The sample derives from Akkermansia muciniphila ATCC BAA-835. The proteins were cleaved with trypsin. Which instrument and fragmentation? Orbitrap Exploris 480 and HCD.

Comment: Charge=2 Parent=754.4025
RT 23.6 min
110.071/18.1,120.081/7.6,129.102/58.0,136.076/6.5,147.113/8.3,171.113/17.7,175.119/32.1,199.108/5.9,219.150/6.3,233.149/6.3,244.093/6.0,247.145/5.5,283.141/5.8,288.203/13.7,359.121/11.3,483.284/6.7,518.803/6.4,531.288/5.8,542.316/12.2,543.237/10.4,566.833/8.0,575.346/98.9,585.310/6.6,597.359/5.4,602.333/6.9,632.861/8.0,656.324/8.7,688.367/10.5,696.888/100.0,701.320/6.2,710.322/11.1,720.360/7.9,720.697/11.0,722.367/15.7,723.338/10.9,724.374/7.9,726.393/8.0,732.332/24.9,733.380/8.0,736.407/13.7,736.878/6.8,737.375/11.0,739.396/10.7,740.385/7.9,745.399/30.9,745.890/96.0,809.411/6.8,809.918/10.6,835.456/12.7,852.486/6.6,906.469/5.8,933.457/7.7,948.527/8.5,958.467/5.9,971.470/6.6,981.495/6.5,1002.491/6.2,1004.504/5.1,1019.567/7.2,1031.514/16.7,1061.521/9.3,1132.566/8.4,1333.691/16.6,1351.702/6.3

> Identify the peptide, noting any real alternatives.
DAGDLALLHAARER
Confidence: almost certain, 99%

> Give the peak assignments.
| m/z | ion |
|---|---|
| 175.119 | y1 |
| 602.333 | y5 |
| 739.396 | y6 |
| 852.486 | y7 |
| 483.284 | y8^2 |
| 518.803 | y9^2 |
| 575.346 | y10^2 |
| 632.861 | y11^2 |
| 696.888 | y13^2 |
| 244.093 | b3 |
| 359.121 | b4 |
| 543.237 | b6 |
| 656.324 | b7 |
| 906.469 | b9 |
| 1333.691 | b13 |
| 585.310 | y5-NH3 |
| 722.367 | y6-NH3 |
| 835.456 | y7-NH3 |
| 948.527 | y8-NH3 |
| 1019.567 | y9-NH3 |
| 566.833 | y10-NH3^2 |
| 688.367 | y13-NH3^2 |
| 745.399 | parent-H2O^2 |
| 745.890 | parent-NH3^2 |
| 110.071 | imm H |

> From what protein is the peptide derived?
Cytochrome B561 (Amuc_2130, B2UPR1), residues 43 to 56.

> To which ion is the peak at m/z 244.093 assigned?
m/z 244.093 is identified as b3, representing the first 3 residues (DAG), charge 1+.

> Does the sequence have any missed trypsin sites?
No cut occurred after R12, so the count is 1.